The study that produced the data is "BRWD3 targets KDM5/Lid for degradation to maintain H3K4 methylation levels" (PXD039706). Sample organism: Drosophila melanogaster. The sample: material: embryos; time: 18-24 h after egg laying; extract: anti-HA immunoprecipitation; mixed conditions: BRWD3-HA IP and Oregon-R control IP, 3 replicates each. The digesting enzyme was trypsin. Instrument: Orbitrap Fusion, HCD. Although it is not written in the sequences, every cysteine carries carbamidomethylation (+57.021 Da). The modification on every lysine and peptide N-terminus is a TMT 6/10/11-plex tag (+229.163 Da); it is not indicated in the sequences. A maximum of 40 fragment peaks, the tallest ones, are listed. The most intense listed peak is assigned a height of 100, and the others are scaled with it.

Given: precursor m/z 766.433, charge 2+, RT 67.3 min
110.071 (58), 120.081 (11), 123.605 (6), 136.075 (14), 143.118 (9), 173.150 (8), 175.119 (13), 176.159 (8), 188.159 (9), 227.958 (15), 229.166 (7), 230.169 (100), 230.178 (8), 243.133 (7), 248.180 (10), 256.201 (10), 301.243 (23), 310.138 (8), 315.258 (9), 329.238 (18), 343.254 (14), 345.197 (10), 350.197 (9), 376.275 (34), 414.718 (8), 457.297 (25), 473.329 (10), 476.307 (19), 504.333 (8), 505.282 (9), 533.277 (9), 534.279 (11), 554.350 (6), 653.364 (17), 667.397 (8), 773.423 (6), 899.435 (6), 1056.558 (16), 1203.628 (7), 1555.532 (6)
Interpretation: VFPYEYQK, 99%
Molecular formula: C69[13C]8H112N12[15N]2O18
Bond coverage: 5 of 7
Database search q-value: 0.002
Observed mass: 1530.851 Da
Residues whose order the peaks leave open: P3-E5
Peaks accounted for:
- 120.081: imm. F
- 136.075: imm. Y
- 230.169: cleaved tag
- 301.243: a1
- 329.238: b1
- 376.275: y1
- 476.307: b2
- 504.333: y2
- 667.397: y3
- 1056.558: y6
- 1203.628: y7